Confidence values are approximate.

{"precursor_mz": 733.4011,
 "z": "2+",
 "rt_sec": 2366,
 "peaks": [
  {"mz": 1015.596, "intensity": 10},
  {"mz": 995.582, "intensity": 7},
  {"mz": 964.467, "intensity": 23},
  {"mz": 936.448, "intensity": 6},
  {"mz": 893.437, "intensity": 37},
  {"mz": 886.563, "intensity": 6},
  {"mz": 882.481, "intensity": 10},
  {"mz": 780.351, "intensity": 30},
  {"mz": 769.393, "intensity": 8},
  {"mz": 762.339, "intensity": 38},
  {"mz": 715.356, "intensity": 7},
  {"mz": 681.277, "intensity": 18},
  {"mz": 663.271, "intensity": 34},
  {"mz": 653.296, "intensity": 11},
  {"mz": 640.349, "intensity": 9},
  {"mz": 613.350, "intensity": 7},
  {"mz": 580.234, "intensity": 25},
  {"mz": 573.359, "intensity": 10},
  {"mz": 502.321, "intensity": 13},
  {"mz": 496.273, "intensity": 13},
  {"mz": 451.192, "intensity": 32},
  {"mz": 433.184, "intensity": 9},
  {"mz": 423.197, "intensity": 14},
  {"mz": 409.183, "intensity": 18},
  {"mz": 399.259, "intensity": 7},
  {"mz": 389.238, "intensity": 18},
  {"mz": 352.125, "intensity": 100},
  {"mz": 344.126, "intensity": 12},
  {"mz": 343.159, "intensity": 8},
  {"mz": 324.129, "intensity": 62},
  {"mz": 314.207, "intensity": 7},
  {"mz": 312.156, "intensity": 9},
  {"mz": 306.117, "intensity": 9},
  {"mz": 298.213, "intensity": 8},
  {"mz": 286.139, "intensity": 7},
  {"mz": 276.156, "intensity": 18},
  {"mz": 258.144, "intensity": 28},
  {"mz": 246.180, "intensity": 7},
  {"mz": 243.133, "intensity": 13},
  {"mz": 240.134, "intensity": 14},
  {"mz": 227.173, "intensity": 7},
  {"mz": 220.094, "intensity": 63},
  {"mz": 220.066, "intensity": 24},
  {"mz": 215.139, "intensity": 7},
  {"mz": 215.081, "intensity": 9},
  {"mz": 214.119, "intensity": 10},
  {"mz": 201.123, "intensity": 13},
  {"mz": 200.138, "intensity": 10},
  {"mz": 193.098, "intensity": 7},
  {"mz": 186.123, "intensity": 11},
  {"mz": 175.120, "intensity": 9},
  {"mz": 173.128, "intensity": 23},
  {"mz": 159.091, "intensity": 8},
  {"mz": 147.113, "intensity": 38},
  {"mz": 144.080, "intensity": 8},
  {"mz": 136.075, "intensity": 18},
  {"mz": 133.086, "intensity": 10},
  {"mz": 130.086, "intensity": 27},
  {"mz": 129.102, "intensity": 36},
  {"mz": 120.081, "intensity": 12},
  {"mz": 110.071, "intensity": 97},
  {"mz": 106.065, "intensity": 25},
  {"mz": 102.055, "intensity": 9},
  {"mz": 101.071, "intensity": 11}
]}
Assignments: 147.113 is y(1)+ +K, 276.156 is y(2)+ +E, 389.238 is y(3)+ +L, 502.321 is y(4)+ +L, 573.359 is y(5)+ +A, 886.563 is y(8)+ +TVL, 1015.596 is y(9)+ +E, 352.125 is b(3)+ +[+27.9949]-EGH, 451.192 is b(4)+ +V, 580.234 is b(5)+ +E, 681.277 is b(6)+ +T, 780.351 is b(7)+ +V, 893.437 is b(8)+ +L, 964.467 is b(9)+ +A, 129.102 is y(1)-H2O+, 130.086 is y(1)-NH3+, 258.144 is y(2)-H2O+, 433.184 is b(4)-H2O+, 663.271 is b(6)-H2O+, 762.339 is b(7)-H2O+, 324.129 is a(3)+, 423.197 is a(4)+, 173.128 is int. TV-CO, 201.123 is int. TV, 215.139 is int. LE-CO, 227.173 is int. LL, 243.133 is int. LE, 298.213 is int. LAL, 314.207 is int. TVL, 102.055 is immonium E, 110.071 is immonium H
Interpretation: [+27.9949]-EGHVETVLALLEK
How sure: 85%
PTMs: formylation on the N-terminus; Elemental formula: C65H108N16O22; Monoisotopic mass: 1464.7824 Da; Precursor error: +3.6 ppm; Matched intensity: 67%; Cleavages seen: 10 of 12

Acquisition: Proteins were cut into peptides with trypsin. Note that the data were acquired on Q Exactive HF with HCD fragmentation.